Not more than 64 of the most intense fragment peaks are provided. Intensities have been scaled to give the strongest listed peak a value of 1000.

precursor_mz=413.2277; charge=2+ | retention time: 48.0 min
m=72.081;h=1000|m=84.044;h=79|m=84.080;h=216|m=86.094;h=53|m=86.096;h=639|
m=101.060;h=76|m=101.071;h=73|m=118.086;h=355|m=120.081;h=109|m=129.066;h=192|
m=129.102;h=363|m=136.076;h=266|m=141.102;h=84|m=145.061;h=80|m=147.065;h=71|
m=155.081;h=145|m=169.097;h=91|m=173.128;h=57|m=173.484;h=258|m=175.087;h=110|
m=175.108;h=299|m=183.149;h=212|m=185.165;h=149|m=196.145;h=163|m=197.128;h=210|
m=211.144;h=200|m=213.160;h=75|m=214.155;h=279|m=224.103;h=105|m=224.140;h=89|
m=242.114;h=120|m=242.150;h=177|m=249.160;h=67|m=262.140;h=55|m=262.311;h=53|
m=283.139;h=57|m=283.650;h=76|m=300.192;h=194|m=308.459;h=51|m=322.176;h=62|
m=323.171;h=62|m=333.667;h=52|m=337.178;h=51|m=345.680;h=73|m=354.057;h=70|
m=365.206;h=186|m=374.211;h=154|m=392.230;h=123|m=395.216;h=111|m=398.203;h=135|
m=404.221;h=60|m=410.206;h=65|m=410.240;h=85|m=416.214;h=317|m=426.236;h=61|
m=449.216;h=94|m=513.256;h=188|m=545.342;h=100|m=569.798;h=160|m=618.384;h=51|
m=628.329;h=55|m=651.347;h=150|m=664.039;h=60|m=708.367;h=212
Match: QIPAPGSGV
Confidence: 0.99
Other candidates: none in contention
Modifications: none; Chemical formula: C36H60N10O12; Mass error: +2.0 ppm; Bonds covered: 5 of 8; Source protein: Serine/threonine-protein kinase D2 (PRKD2, Q9BZL6)
Annotated peaks:
m=72.081;h=1000 "imm(V)"|m=84.044;h=79 "imm(Q-NH3)"|m=84.080;h=216 "?"|m=86.094;h=53 "?"|m=86.096;h=639 "imm(L/I)"|
m=101.060;h=76 "?"|m=101.071;h=73 "a1"|m=118.086;h=355 "y1"|m=120.081;h=109 "?"|m=129.066;h=192 "?"|
m=129.102;h=363 "?"|m=136.076;h=266 "?"|m=141.102;h=84 "internal PA-CO"|m=145.061;h=80 "internal GS"|m=147.065;h=71 "?"|
m=155.081;h=145 "internal PG"|m=169.097;h=91 "internal PA"|m=173.128;h=57 "?"|m=173.484;h=258 "?"|m=175.087;h=110 "?"|
m=175.108;h=299 "y2"|m=183.149;h=212 "internal IP-CO"|m=185.165;h=149 "?"|m=196.145;h=163 "?"|m=197.128;h=210 "?"|
m=211.144;h=200 "internal IP"|m=213.160;h=75 "?"|m=214.155;h=279 "a2"|m=224.103;h=105 "internal PGS-H2O"|m=224.140;h=89 "b2-H2O"|
m=242.114;h=120 "internal PGS"|m=242.150;h=177 "b2"|m=249.160;h=67 "?"|m=262.140;h=55 "y3"|m=262.311;h=53 "?"|
m=283.139;h=57 "?"|m=283.650;h=76 "?"|m=300.192;h=194 "?"|m=308.459;h=51 "?"|m=322.176;h=62 "b3-NH3"|
m=323.171;h=62 "internal PAPG"|m=333.667;h=52 "?"|m=337.178;h=51 "?"|m=345.680;h=73 "?"|m=354.057;h=70 "?"|
m=365.206;h=186 "?"|m=374.211;h=154 "?"|m=392.230;h=123 "b4-H2O"|m=395.216;h=111 "?"|m=398.203;h=135 "y5-H2O"|
m=404.221;h=60 "precursor-H2O²⁺"|m=410.206;h=65 "internal PAPGS"|m=410.240;h=85 "b4"|m=416.214;h=317 "y5"|m=426.236;h=61 "?"|
m=449.216;h=94 "?"|m=513.256;h=188 "?"|m=545.342;h=100 "?"|m=569.798;h=160 "?"|m=618.384;h=51 "?"|
m=628.329;h=55 "?"|m=651.347;h=150 "b7"|m=664.039;h=60 "?"|m=708.367;h=212 "b8"

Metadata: The sample comes from Homo sapiens. There was no protease digestion in this experiment. Peptides were fragmented with HCD and the spectra were recorded on Orbitrap Fusion.